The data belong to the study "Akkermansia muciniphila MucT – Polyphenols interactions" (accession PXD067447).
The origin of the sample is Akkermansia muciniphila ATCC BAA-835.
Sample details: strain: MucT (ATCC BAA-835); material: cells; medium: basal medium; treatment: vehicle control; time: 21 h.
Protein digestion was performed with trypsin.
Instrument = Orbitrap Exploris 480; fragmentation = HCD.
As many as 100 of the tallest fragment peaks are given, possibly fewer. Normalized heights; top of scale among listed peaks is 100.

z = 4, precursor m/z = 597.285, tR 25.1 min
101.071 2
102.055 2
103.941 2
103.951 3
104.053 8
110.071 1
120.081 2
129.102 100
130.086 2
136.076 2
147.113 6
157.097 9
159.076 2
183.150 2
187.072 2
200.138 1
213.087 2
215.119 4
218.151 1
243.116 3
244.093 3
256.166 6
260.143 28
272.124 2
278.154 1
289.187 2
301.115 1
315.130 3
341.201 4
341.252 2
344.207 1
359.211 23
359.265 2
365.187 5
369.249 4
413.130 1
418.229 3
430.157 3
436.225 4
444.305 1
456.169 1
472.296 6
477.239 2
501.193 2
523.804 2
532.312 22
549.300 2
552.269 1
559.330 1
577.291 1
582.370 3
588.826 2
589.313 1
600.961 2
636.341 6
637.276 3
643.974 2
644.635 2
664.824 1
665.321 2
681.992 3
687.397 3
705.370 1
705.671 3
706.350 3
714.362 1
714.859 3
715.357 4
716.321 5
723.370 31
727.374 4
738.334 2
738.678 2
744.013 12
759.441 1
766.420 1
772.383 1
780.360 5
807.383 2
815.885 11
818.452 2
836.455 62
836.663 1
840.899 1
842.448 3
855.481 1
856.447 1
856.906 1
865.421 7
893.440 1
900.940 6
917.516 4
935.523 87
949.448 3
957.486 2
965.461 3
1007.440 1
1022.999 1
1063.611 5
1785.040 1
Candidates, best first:
#1 GVDANEAVAKCTGNYGRFDEAAK: very high, 99%
Molecular formula: C100H156N30O36S; Calculated mass: 2385.1019 Da; Matched intensity: 33%; Cleavages seen: 14 of 22; Organism: Akkermansia muciniphila; Stretches of unproven order: G1-V2, C11-Y15, G16-D19
Interpreted peaks: 147.113 is y1; 218.151 is y2; 289.187 is y3; 418.229 is y4; 893.440 is y8; 716.321 is y13^2; 780.360 is y14^2; 815.885 is y15^2; 865.421 is y16^2; 900.940 is y17^2; 600.961 is y17^3; 965.461 is y18^2; 643.974 is y18^3; 681.992 is y19^3; 705.671 is y20^3; 744.013 is y21^3; 157.097 is b2; 272.124 is b3; 130.086 is y1-17; 200.138 is y2-18; 856.906 is y16-17^2; 738.334 is b8-18; 129.102 is a2; 301.115 is internal-DAN; 315.130 is internal-ANE; 430.157 is internal-DANE; 102.055 is imm(E); 120.081 is imm(F); 136.076 is imm(Y)
Probable second peptide in the scan: MKVLSSLASMK (2+), giving 260.143 is b2; 278.154 is y2; 359.211 is b3; 365.187 is y3; 436.225 is y4; 472.296 is b4; 559.330 is b5; 636.341 is y6; 723.370 is y7; 759.441 is b7; 836.455 is y8; 917.516 is b9; 935.523 is y9